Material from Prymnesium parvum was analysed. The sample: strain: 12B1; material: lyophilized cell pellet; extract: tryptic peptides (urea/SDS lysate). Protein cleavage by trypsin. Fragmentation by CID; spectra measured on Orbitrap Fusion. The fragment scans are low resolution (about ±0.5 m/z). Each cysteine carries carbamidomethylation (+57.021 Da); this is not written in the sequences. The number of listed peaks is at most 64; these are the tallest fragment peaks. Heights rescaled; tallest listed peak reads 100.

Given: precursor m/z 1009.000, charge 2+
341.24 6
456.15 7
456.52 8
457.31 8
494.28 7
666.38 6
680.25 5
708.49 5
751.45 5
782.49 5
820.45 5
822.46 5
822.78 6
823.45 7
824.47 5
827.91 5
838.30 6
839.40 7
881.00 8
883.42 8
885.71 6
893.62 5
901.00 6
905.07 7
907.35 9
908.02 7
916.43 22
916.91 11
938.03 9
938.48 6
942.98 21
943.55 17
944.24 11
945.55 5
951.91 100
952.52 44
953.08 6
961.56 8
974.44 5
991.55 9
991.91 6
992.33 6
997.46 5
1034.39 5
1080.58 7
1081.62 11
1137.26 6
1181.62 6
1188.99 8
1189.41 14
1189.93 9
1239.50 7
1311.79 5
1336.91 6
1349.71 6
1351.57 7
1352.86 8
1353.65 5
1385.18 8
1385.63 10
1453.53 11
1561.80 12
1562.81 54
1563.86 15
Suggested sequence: FAQFADGTVEERPIPTAAP (near certain)
Modifications: none
Molecular formula: C91H137N23O29
Calculated monoisotopic mass: 2015.9953 Da
Matched intensity: 25%
Bond coverage: 5 of 18
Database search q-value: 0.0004
Protein match: Pirin (AB1Y20_022277, A0AB34JIC3)
Location: 332-350
Taxon: Prymnesium parvum
Observed mass: 2015.985 Da
Order not fixed by the main ion series: F1-F4, A5-E10, R12-I14, P15-A17, A18-P19
Matched peaks:
341.24 6 n/a
456.15 7 n/a
456.52 8 y5
457.31 8 n/a
494.28 7 b4
666.38 6 n/a
680.25 5 n/a
708.49 5 n/a
751.45 5 n/a
782.49 5 n/a
820.45 5 b8-H2O
822.46 5 n/a
822.78 6 y8
823.45 7 n/a
824.47 5 n/a
827.91 5 n/a
838.30 6 n/a
839.40 7 n/a
881.00 8 n/a
883.42 8 n/a
885.71 6 n/a
893.62 5 n/a
901.00 6 n/a
905.07 7 n/a
907.35 9 b17-H2O^2+
908.02 7 n/a
916.43 22 b17^2+
916.91 11 n/a
938.03 9 n/a
938.48 6 n/a
942.98 21 n/a
943.55 17 n/a
944.24 11 n/a
945.55 5 n/a
951.91 100 y9
952.52 44 n/a
953.08 6 n/a
961.56 8 n/a
974.44 5 n/a
991.55 9 n/a
991.91 6 n/a
992.33 6 n/a
997.46 5 n/a
1034.39 5 n/a
1080.58 7 n/a
1081.62 11 n/a
1137.26 6 n/a
1181.62 6 n/a
1188.99 8 n/a
1189.41 14 n/a
1189.93 9 n/a
1239.50 7 n/a
1311.79 5 n/a
1336.91 6 n/a
1349.71 6 n/a
1351.57 7 n/a
1352.86 8 n/a
1353.65 5 n/a
1385.18 8 n/a
1385.63 10 n/a
1453.53 11 n/a
1561.80 12 b14
1562.81 54 n/a
1563.86 15 n/a